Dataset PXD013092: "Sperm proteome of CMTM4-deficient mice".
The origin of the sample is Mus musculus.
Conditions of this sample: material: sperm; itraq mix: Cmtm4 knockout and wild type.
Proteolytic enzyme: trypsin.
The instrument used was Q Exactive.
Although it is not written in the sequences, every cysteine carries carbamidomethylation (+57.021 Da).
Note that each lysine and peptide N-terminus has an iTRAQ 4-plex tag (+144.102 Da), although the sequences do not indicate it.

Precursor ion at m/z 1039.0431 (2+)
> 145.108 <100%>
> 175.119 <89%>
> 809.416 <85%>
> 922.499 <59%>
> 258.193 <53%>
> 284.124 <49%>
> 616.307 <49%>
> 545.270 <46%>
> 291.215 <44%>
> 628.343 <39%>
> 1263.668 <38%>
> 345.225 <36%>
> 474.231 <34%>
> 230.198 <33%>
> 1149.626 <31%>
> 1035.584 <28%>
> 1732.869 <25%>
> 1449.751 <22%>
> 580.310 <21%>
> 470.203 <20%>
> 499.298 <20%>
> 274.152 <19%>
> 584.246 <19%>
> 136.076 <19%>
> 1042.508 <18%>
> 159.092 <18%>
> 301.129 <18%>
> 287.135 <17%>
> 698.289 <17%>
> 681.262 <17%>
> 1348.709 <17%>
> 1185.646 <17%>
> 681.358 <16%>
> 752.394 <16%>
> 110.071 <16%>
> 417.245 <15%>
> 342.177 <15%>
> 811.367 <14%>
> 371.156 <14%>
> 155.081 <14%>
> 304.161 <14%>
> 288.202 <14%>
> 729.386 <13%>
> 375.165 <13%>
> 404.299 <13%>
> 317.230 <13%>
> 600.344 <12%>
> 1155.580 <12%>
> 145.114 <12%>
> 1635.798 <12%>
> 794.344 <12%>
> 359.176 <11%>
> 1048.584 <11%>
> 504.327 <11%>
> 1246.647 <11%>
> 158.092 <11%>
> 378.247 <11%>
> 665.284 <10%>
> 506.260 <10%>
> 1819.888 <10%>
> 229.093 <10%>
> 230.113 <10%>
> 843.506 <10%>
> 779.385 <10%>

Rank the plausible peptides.
LSPGEWNNLIGATYIER
Assignment confidence: firm, 99%

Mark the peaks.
[(136.076, "immonium Y"), (145.108, "cleaved tag"), (155.081, "int PG"), (158.092, "y1-NH3"), (159.092, "immonium W"), (175.119, "y1"), (229.093, "int NN"), (230.113, "int GAT"), (230.198, "a1"), (258.193, "b1"), (284.124, "int PGE"), (287.135, "y2-NH3"), (301.129, "int WN"), (304.161, "y2"), (317.230, "a2"), (342.177, "int NNL"), (345.225, "b2"), (371.156, "int SPGE"), (417.245, "y3"), (470.203, "int PGEW"), (499.298, "b4"), (580.310, "y4"), (584.246, "int PGEWN"), (600.344, "a5"), (628.343, "b5"), (681.358, "y5"), (698.289, "int PGEWNN"), (752.394, "y6"), (809.416, "y7"), (922.499, "y8"), (1035.584, "y9"), (1042.508, "b8"), (1149.626, "y10"), (1246.647, "y11-NH3"), (1263.668, "y11"), (1449.751, "y12"), (1635.798, "y14"), (1732.869, "y15"), (1819.888, "y16")]

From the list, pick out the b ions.
b1, b2, b4, b5 and b8.